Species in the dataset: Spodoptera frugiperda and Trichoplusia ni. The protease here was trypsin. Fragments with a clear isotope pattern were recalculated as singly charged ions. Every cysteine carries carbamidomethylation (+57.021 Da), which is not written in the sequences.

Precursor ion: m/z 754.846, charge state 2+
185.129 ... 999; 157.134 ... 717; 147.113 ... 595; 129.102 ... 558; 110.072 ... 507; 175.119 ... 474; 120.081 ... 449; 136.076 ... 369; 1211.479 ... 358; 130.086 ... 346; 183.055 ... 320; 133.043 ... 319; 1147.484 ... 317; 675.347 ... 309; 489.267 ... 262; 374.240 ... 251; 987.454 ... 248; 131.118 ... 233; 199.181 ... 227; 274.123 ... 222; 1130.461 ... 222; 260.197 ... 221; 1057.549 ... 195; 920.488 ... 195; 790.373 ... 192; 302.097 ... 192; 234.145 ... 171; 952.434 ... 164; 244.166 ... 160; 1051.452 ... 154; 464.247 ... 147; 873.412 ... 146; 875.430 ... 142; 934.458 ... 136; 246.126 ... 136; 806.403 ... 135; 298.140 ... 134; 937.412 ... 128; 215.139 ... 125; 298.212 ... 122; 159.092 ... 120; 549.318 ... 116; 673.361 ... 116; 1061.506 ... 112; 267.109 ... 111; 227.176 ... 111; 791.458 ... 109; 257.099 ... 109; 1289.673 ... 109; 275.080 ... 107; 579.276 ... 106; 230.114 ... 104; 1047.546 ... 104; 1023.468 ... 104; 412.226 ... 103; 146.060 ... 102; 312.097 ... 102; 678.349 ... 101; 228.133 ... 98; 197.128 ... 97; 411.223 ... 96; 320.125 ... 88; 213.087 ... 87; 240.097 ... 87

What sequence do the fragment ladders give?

The precursor, m/z 754.846 with charge state 2+, has neutral mass 1507.677 Da.

y ions read from the C-terminal end; the starting point is water plus a proton (19.018):
y1 147.113: +128.095 = K
y2 260.197: +113.084 = L/I
y3 374.240: +114.043 = N
y4 489.267: +115.027 = D
y5 675.347: +186.080 = W
y6 790.373: +115.026 = D
y7 937.412: +147.039 = M(+15.99)
y8 1051.452: +114.040 = N
y9 1211.479: +160.027 = C(+57.02)
MH+ - last y ion: 297.21 = a gap, left open

b-ion ladder, read starting at the N-terminus, from a single proton (1.007):
b2 185.129: +184.122 = a mass that would fit A + L/I
b3 298.212: +113.083 = L/I

Putting the steps together: <gap 184.122>LCNM(+15.99)DWDNLK. This is not a full sequence. I and L are not distinguished.

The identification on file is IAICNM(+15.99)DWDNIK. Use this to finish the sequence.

184.122 = IA (calculated 184.121)
The peptide's calculated mass is 1507.680 Da.

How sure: near certain, 99%
Annotated peaks:
- 129.102: y1-H2O
- 130.086: y1-NH3
- 133.043: imm. C(cam)
- 147.113: y1
- 157.134: a2
- 159.092: imm. W
- 185.129: b2
- 260.197: y2
- 298.212: b3
- 374.240: y3
- 489.267: y4
- 675.347: y5
- 790.373: y6
- 873.412: y7-CH4SO
- 937.412: y7
- 987.454: y8-CH4SO
- 1051.452: y8
- 1147.484: y9-CH4SO
- 1211.479: y9